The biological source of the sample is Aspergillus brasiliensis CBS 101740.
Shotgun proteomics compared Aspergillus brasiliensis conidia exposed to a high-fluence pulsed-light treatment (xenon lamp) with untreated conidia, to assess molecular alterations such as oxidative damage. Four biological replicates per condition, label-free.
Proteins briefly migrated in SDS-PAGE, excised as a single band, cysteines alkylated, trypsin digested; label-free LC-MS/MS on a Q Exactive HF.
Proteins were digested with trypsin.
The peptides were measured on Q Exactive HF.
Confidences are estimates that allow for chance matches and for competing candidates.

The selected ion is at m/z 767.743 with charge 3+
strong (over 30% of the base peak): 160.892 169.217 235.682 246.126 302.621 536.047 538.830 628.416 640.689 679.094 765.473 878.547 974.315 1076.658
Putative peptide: C[+57.0215]LTAAHAIDASNPTLHVQILR
Confidence: 60%
Observed mass: 2300.207 Da
Interpreted peaks: 628.416 y5, 765.473 y6, 878.547 y7, 1076.658 y9, 538.830 y9++, 246.126 a2